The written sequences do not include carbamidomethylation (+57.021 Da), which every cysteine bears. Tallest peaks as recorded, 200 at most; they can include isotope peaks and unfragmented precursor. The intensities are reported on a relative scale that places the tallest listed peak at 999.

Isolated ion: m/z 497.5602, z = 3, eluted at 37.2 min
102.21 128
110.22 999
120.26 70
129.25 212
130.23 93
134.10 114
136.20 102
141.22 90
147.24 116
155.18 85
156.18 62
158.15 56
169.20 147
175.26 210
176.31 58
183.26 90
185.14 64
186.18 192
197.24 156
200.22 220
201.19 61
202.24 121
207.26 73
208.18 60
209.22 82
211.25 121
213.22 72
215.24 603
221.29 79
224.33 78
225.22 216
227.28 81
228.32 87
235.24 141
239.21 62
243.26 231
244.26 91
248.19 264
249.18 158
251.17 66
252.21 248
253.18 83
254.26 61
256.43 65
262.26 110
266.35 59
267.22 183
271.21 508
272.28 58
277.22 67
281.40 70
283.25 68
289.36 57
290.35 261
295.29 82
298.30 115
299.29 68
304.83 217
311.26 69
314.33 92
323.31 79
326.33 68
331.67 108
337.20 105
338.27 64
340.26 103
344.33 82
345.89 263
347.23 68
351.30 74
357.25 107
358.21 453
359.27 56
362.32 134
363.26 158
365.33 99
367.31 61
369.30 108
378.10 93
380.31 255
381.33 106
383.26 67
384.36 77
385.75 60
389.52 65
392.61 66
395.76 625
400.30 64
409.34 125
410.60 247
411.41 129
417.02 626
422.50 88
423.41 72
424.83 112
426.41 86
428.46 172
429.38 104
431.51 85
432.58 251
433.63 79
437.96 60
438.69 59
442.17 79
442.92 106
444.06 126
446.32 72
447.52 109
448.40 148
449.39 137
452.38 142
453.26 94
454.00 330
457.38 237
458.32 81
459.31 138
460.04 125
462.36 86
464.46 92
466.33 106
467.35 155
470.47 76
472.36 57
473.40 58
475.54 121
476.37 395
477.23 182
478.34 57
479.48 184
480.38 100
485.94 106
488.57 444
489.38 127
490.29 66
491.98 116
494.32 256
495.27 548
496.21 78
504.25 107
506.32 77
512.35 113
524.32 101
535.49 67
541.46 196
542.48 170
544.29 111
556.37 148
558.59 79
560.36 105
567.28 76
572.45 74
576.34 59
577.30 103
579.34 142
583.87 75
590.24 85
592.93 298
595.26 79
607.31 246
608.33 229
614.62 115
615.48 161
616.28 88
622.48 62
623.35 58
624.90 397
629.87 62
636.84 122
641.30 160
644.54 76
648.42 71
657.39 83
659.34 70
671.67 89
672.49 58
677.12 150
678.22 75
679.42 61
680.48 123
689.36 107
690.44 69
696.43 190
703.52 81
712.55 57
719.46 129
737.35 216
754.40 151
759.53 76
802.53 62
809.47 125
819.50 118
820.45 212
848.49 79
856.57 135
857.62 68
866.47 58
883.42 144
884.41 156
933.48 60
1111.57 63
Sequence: LEHNIM[+15.9949]ELHSHD (confident)
Modifications: oxidation on M6
Elemental formula: C62H95N19O22S
Error: -2.1 ppm
Explained intensity: 27%
Cleavages seen: 11 of 11
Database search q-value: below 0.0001
Marked peaks:
110.22	imm. H
417.02	y10 3+
215.24	a2
495.27	y4
271.21	y2
358.21	y3
624.90	y10 2+
476.37	b4-H2O
494.32	b4
380.31	b3
607.31	b5
243.26	b2
608.33	y5
737.35	y6
225.22	b2-H2O
884.41	y7
754.40	b6
556.37	y9 2+
883.42	b7
134.10	y1
689.36	y11 2+
496.21	y4 isotope
1111.57	y9
359.27	y3 isotope

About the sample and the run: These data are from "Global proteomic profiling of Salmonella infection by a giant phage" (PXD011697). The digesting enzyme was trypsin. MS/MS acquired on Orbitrap Fusion Lumos. Fragment tolerance: 0.5 m/z.